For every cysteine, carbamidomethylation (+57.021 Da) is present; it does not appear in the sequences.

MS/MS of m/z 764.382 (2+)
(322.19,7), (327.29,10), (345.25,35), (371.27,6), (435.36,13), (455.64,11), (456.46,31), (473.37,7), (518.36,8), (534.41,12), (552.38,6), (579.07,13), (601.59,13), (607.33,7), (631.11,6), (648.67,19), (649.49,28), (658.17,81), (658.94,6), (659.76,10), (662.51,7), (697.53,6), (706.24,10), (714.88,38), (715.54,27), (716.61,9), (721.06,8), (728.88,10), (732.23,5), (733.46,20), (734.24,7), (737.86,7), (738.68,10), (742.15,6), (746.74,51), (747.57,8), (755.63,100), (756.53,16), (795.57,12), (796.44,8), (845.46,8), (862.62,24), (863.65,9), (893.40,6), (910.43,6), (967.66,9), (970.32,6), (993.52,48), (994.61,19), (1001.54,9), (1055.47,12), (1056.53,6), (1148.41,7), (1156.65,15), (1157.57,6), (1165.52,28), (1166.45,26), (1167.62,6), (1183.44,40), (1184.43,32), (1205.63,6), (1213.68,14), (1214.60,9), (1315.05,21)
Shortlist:
  VNTGYMFNKQPTK	high, 99%
Formula: C68H106N18O20S
Calculated monoisotopic mass: 1526.7551 Da
Matched intensity: 59%
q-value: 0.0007
Source protein: Carbohydrate-binding module family 13 protein (M408DRAFT_329827, A0A0C3ATL2)
Position in protein: 152-164
Stretches of unproven order: P11-K13
Annotation:
  327.29 y3-H2O+
  345.25 y3+
  473.37 y4+
  518.36 b5-NH3+
  579.07 y9++
  601.59 y5+
  607.33 y10++
  658.17 y11++
  697.53 y6-H2O+
  714.88 y12++
  715.54 y6+
  716.61 y6+ M+1
  755.63 precursor-H2O++
  845.46 y7-NH3+
  862.62 y7+
  863.65 y7+ M+1
  910.43 b8-NH3+
  993.52 y8+
  994.61 y8+ M+1
  1055.47 b9+
  1056.53 b9+ M+1
  1156.65 y9+
  1157.57 y9+ M+1
  1165.52 b10-H2O+
  1183.44 b10+
  1184.43 b10+ M+1
  1213.68 y10+
  1214.60 y10+ M+1

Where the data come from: The sample was taken from Serendipita vermifera MAFF 305830. The sample: method: 2D LC-MS/MS, LTQ Orbitrap. Peptides were produced with trypsin as the protease. Fragment masses are of low resolution, good to about 0.5 m/z.